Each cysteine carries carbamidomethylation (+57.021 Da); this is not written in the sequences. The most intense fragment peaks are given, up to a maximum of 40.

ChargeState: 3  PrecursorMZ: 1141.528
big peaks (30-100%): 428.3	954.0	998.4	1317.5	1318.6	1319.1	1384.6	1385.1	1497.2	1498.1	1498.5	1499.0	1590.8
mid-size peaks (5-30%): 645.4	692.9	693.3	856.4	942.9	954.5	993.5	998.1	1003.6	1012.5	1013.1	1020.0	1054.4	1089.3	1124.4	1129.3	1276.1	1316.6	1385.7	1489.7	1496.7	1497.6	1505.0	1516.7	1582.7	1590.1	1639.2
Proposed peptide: ASTGNPQMACDEHPGLMMLTTDHALVTDPALK (high)
Modified residues: only the fixed ones
Backbone bonds with an ion: 6 of 31
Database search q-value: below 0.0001
From protein: Plant heme peroxidase family profile domain-containing protein (AB1Y20_001053, A0AB34K9R8)
Residues the ladder does not order: A1-N5, P6-Q7, A9-A24, L25-D28, P29-L31
Explained peaks: 1498.5: b28^2+ | 428.3: y4 | 998.4: y27^3+ | 1384.6: y25^2+ | 1497.2: y27^2+ | 1319.1: y24^2+ | 1012.5: y19^2+ or b19-H2O^2+ | 856.4: y8 | 1582.7: b30^2+ or y29^2+ | 1639.2: b31^2+ | 1003.6: y19-H2O^2+

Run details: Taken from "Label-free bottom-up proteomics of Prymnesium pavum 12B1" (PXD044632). The sample under study is from Prymnesium parvum. Sample details: strain: 12B1; material: lyophilized cell pellet; extract: tryptic peptides (urea/SDS lysate). The proteins had been digested by trypsin. Instrument and fragmentation method: Orbitrap Fusion, CID. Low-resolution MS/MS; allow 0.5 m/z on fragment masses.